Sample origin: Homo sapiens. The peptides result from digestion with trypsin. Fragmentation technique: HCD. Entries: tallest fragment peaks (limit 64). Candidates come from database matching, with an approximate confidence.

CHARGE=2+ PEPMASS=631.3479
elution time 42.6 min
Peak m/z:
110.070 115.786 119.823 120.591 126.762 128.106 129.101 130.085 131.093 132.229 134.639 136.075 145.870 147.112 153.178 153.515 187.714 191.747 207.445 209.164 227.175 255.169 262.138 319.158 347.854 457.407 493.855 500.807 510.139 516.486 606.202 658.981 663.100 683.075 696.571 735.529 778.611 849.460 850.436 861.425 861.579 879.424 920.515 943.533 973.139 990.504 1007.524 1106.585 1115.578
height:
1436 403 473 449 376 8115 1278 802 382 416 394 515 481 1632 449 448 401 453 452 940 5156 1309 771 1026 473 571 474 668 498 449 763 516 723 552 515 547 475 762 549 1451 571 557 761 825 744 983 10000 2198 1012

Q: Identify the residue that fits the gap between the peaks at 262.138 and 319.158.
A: The spacing of 57.020 matches glycine (G), whose residue mass is 57.021.

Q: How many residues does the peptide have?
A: Length: 11 residues.

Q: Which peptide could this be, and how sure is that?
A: (+42.01)-LVSANRLFGDK
Match probability: 0.99

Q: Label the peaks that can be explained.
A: a1 (128.11); y1-H2O (129.10); y1-NH3 (130.09); y1 (147.11); a2 (227.18); b2 (255.17); y2 (262.14); y3 (319.16); y7 (849.46); b8 (943.53); y9-NH3 (990.50); y9 (1007.52); y10 (1106.59); b10 (1115.58)

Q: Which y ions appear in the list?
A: y1, y2, y3, y7, y9 and y10.

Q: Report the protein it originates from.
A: Antithrombin-III (SERPINC1, P01008), residues 172 to 182.

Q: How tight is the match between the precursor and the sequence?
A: Since the calculated m/z is 631.3486, the error works out to -1.1 ppm.